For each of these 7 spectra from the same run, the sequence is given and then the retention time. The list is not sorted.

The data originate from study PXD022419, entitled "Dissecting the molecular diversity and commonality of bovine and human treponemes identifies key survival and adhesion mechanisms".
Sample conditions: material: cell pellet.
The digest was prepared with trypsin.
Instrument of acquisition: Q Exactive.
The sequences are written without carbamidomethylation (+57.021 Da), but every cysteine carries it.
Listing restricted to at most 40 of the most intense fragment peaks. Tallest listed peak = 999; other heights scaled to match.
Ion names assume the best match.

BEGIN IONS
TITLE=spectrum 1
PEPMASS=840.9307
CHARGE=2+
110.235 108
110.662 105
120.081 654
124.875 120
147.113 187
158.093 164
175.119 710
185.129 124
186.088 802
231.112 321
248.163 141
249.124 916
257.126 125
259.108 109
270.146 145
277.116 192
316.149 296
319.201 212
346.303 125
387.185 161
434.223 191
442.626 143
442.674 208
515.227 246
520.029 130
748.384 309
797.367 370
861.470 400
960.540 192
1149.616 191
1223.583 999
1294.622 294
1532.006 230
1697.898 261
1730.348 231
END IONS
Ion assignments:
120.081 → Imm-F
147.113 → y1
248.163 → y2
249.124 → a2
257.126 → int(ANA)
259.108 → b2-18
277.116 → b2
316.149 → int(SLD)
319.201 → y3
387.185 → int(SLDA)
434.223 → y4
515.227 → b5-18
748.384 → y7
861.470 → y8
960.540 → y9
First choice: EFANASTVLNSLDATK
Confidence: 0.99
Elution time: 60.5 minutes

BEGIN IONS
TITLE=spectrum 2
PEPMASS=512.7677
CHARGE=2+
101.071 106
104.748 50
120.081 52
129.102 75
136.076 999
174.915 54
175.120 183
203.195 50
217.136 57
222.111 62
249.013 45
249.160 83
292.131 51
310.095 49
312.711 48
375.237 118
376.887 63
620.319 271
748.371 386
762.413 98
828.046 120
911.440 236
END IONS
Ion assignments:
101.071 → Imm-Q
136.076 → Imm-Y
175.120 → y1
249.160 → a2
292.131 → int(YQ)
375.237 → y3
620.319 → y5
748.371 → y6
911.440 → y7
First choice: IYQNMTVR
Confidence: 0.99
Elution time: 30.6 minutes

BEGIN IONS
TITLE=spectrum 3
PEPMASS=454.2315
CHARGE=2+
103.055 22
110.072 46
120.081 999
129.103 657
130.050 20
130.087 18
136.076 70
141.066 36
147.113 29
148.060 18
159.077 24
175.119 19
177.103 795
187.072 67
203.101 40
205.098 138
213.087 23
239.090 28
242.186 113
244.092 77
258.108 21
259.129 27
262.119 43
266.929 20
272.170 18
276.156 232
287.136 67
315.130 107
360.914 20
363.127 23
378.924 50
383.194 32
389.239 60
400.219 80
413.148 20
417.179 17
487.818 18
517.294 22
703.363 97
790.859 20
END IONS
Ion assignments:
120.081 → Imm-F
130.050 → y1-18
148.060 → y1
159.077 → int(GE-28)
177.103 → a2
187.072 → int(GE)
205.098 → b2
242.186 → int(LK)
244.092 → int(GEG)
258.108 → int(EGA)
259.129 → y2-17
262.119 → b3
276.156 → y2
315.130 → int(GEGA)
389.239 → y3
517.294 → y5
703.363 → y7
First choice: GFGEGALKE
Confidence: 0.99
Elution time: 35.2 minutes

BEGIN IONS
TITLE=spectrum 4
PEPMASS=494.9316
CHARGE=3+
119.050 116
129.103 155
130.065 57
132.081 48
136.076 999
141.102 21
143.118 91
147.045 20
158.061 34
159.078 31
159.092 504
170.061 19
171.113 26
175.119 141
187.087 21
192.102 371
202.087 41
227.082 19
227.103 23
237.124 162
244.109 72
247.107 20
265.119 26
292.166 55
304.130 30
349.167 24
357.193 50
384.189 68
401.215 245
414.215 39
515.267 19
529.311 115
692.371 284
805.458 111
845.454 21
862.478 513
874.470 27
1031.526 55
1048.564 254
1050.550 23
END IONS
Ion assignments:
136.076 → Imm-Y
143.118 → int(GL-28)
159.078 → int(TG)
159.092 → Imm-W
171.113 → int(GL)
175.119 → y1
227.103 → int(PE)
237.124 → a2
244.109 → int(WG)
247.107 → b2-18
265.119 → b2
292.166 → int(YK)
304.130 → b3-18
357.193 → int(GLW)
384.189 → y3-17
401.215 → y3
414.215 → int(GLWG)
529.311 → y4
692.371 → y5
805.458 → y6
845.454 → y7-17
862.478 → y7
1031.526 → y8-17
1048.564 → y8
First choice: YTGLWGLYKPER
Confidence: 0.99
Elution time: 53.9 minutes

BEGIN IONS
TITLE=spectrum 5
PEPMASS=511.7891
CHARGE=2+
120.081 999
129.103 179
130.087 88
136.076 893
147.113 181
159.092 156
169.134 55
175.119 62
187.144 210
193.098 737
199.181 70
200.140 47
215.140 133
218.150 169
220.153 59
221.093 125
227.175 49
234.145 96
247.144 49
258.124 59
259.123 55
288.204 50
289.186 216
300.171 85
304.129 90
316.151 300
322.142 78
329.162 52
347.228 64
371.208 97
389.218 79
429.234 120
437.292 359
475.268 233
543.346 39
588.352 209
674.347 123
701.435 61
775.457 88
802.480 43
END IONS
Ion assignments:
129.103 → y1-18
130.087 → y1-17
136.076 → Imm-Y
147.113 → y1
159.092 → Imm-W
187.144 → int(TI-28)
193.098 → a2
199.181 → int(II-28)
200.140 → y2-18
215.140 → int(TI)
218.150 → y2
221.093 → b2
227.175 → int(II)
258.124 → int(WA)
289.186 → y3
300.171 → int(IW)
304.129 → b3-18
322.142 → b3
329.162 → int(WAA)
371.208 → int(IWA)
475.268 → y4
588.352 → y5
701.435 → y6
802.480 → y7
First choice: GYTIIWAAK
Confidence: 0.99
Elution time: 52.8 minutes

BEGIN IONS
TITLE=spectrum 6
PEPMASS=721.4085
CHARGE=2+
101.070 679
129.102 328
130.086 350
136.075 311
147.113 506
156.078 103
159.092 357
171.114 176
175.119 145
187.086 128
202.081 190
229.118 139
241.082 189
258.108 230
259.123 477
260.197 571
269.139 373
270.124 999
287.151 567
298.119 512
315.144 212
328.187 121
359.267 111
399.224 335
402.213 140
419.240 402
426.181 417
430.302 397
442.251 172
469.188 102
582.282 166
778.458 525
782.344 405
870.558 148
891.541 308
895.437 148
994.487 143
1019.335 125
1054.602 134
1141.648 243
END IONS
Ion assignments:
101.070 → a1
129.102 → y1-18
130.086 → y1-17
147.113 → y1
159.092 → Imm-W
171.114 → int(VA)
229.118 → int(LD)
258.108 → int(QE)
260.197 → y2
287.151 → a2
298.119 → b2-17
315.144 → b2
328.187 → int(DIV)
359.267 → y3
399.224 → int(DIVA)
426.181 → b3-17
430.302 → y4
782.344 → b6-18
870.558 → y8
895.437 → b7-18
994.487 → b8-18
First choice: QWQELDIVAVLK
Confidence: 0.99
Probably co-isolated: NSTSYIFLVPFR, charge 2, m/z 722.39; its peaks: y1 175.119, b2 202.081, y3 419.240, y6 778.458, y7 891.541, y8 1054.602
Elution time: 71.3 minutes

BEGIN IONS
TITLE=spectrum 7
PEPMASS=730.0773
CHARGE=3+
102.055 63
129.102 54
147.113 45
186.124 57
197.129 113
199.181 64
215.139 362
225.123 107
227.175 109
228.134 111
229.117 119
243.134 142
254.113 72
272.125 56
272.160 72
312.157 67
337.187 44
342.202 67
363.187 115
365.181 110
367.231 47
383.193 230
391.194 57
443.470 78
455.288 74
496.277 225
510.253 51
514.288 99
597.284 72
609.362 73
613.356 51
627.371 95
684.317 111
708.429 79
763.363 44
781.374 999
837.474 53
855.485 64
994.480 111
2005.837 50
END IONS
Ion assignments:
102.055 → a1
129.102 → y1-18
147.113 → y1
197.129 → int(VP)
199.181 → int(LL-28)
215.139 → a2
225.123 → b2-18
227.175 → int(LL)
228.134 → int(LN)
229.117 → int(VE)
243.134 → b2
254.113 → int(PSS-18)
272.125 → int(PSS)
272.160 → int(LSA)
312.157 → b3-18
342.202 → int(LVE)
363.187 → y3
383.193 → b4-18
391.194 → y7^2+
455.288 → int(LLVE)
496.277 → b5-18
510.253 → y4
514.288 → b5
597.284 → y5
609.362 → b6-18
627.371 → b6
684.317 → y6
708.429 → b7-18
763.363 → y7-18
781.374 → y7
837.474 → b8-18
855.485 → b8
994.480 → y9
First choice: ELSALLVELLLNVPSSFSEK
Confidence: 0.99
Elution time: 99.1 minutes